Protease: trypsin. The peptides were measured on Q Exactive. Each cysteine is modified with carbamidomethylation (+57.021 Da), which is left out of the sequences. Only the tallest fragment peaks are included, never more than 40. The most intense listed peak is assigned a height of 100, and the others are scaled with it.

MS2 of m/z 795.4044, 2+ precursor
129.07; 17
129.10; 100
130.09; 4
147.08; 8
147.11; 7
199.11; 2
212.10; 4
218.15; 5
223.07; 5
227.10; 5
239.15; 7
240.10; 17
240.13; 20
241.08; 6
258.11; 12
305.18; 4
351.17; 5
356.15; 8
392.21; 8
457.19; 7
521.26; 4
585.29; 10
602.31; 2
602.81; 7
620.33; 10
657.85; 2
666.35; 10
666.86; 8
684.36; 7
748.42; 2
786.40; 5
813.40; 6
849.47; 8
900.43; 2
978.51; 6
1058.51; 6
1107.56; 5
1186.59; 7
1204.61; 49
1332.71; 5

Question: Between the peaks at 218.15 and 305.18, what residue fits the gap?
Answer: The peaks are 87.03 apart, matching serine (S) with residue mass 87.03.

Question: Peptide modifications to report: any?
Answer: Modifications to report: none.

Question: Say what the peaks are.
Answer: 147.11 y1 +K, 218.15 y2 +A, 305.18 y3 +S, 392.21 y4 +S, 521.26 y5 +E, 620.33 y6 +V, 748.42 y7 +K, 849.47 y8 +T, 978.51 y9 +E, 1107.56 y10 +E, 1204.61 y11 +P, 602.81 y11²⁺, 1332.71 y12 +K, 666.86 y12²⁺, 258.11 b2 +EQ, 129.10 y1-H2O, 130.09 y1-NH3, 602.31 y6-H2O, 1186.59 y11-H2O, 657.85 y12-H2O²⁺, 240.10 b2-H2O, 241.08 b2-NH3, 786.40 prec-H2O²⁺, 199.11 internal-PE-CO, 227.10 internal-PE, 356.15 internal-PEE, 457.19 internal-PEET, 585.29 internal-PEETK, 684.36 internal-PEETKV

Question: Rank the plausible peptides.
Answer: EQKPEETKVESSAK
Confidence in the match: near certain

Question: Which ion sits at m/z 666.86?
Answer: The peak at m/z 666.86 belongs to y12²⁺, i.e. the last 12 residues (KPEETKVESSAK), charge 2+.

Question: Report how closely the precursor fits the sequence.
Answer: A theoretical m/z of 795.4045 puts the error at -0.1 ppm.

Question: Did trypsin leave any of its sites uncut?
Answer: 1, on the C-terminal side of K8.